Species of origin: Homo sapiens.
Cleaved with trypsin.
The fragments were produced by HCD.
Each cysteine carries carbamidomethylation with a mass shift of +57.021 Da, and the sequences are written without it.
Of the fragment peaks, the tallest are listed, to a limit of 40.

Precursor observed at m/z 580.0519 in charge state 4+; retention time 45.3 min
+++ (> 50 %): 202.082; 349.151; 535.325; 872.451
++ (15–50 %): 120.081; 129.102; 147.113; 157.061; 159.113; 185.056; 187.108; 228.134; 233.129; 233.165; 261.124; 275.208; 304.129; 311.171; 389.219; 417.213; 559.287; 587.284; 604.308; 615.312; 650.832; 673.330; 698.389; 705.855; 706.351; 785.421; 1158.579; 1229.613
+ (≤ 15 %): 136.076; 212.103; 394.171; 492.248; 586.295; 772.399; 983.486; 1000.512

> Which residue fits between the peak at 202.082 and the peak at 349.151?
The gap is 147.069, which matches phenylalanine (F), residue mass 147.068.

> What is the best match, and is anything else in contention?
SNFIAAVSVQAAGTQSSYPYKK (almost certain, 99%)

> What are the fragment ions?
imm. F = 120.081, y1-H2O = 129.102, imm. Y = 136.076, y1 = 147.113, VS-CO internal = 159.113, b2-NH3 = 185.056, VS internal = 187.108, b2 = 202.082, VQ internal = 228.134, YP-CO internal = 233.129, YP internal = 261.124, y2 = 275.208, b3 = 349.151, PYK internal = 389.219, y8-NH3^2 = 492.248, y4 = 535.325, b6-H2O = 586.295, b6-NH3 = 587.284, b6 = 604.308, y11^2 = 615.312, y12^2 = 650.832, y5 = 698.389, y13-H2O^2 = 705.855, y13-NH3^2 = 706.351, b8-H2O = 772.399, y6 = 785.421, y7 = 872.451, y8-NH3 = 983.486, y8 = 1000.512, y10 = 1158.579, y11 = 1229.613

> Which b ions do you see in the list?
b2, b3 and b6.

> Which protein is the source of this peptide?
Ribokinase (RBKS, Q9H477), residues 294 to 315.

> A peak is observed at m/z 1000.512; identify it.
Assignment for m/z 1000.512: y8, i.e. the last 8 residues (QSSYPYKK), charge 1+.